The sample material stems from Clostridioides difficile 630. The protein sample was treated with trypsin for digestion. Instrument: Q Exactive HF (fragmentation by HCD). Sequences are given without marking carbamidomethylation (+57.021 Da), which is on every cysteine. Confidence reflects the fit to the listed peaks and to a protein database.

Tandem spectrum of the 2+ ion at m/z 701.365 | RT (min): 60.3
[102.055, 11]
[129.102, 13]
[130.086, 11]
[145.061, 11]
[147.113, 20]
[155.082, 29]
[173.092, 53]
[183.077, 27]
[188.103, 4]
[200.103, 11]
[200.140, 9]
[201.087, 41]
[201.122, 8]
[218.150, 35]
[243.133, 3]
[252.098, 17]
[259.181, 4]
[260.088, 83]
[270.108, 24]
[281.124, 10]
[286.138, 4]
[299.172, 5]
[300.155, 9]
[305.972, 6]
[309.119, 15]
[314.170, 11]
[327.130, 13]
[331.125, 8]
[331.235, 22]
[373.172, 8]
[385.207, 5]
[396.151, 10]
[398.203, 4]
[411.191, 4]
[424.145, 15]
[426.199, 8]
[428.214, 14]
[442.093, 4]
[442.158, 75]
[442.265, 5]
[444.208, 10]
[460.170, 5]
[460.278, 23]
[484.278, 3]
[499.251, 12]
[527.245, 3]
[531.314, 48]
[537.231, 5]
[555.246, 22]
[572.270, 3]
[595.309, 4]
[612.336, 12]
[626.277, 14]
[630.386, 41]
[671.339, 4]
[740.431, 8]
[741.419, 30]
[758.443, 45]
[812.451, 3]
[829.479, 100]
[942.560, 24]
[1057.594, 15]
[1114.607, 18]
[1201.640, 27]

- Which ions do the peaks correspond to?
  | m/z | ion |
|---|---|
| 147.11 | y1 |
| 218.15 | y2 |
| 331.24 | y3 |
| 460.28 | y4 |
| 531.31 | y5 |
| 630.39 | y6 |
| 758.44 | y7 |
| 829.48 | y8 |
| 942.56 | y9 |
| 1057.59 | y10 |
| 1114.61 | y11 |
| 1201.64 | y12 |
| 201.09 | b2 |
| 460.17 | b5 |
| 129.10 | y1-H2O |
| 130.09 | y1-NH3 |
| 200.14 | y2-H2O |
| 201.12 | y2-NH3 |
| 442.27 | y4-H2O |
| 740.43 | y7-H2O |
| 741.42 | y7-NH3 |
| 812.45 | y8-NH3 |
| 183.08 | b2-H2O |
| 270.11 | b3-H2O |
| 327.13 | b4-H2O |
| 442.16 | b5-H2O |
| 555.25 | b6-H2O |
| 626.28 | b7-H2O |
| 102.06 | a1 |
| 173.09 | a2 |
| 145.06 | int. SG |
| 200.10 | int. AQ |
| 243.13 | int. EI |
| 260.09 | int. SGD |
| 286.14 | int. GDL |
| 299.17 | int. AQV |
| 300.16 | int. DLA |
| 314.17 | int. AEI |
| 331.13 | int. ASGD |
| 373.17 | int. SGDL |
| 385.21 | int. AEIA |
| 428.21 | int. DLAQ |

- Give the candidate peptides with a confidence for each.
  EASGDLAQVAEIAK (prob. 99%)

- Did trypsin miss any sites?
  The peptide contains none.

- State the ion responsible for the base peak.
  m/z 829.479 is assigned as y8, that is, the last 8 residues (AQVAEIAK), charge 1+.

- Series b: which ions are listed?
  b2 and b5.

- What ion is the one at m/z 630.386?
  What appears at m/z 630.386 is y6, namely the last 6 residues (VAEIAK), charge 1+.